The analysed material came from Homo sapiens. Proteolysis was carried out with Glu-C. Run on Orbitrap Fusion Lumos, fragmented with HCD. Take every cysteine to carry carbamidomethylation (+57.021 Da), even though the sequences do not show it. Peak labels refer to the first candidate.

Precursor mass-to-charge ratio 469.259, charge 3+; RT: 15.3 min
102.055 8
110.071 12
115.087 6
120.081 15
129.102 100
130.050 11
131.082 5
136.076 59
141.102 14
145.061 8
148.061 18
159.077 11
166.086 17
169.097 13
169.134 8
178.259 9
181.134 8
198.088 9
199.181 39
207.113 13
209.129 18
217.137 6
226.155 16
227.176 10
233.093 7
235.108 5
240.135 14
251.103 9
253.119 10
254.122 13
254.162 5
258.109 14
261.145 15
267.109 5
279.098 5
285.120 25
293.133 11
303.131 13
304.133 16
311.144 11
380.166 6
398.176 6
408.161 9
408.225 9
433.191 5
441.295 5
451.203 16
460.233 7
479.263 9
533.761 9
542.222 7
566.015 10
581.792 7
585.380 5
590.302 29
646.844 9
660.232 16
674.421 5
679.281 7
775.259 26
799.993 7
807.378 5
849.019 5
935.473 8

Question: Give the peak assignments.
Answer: immonium E = 102.06; immonium H = 110.07; y1-H2O+ = 130.05; y1+ = 148.06; a2+ = 199.18; b2+ = 227.18; y2-H2O+ = 258.11; y8++ = 533.76; y4+ = 542.22; y9-NH3++ = 581.79; y9++ = 590.30; y10++ = 646.84; y5+ = 679.28; y6+ = 807.38; y7+ = 935.47

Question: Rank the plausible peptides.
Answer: LILMKKHHEQE
Confidence in the match: confident

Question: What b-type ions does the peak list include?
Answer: b2.

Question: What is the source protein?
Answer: Keratin, type I cytoskeletal 23 (KRT23, Q9C075), residues 203 to 213.

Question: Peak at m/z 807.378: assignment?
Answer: For m/z 807.378, the assignment is y6+: the last 6 residues (KHHEQE), charge 1+.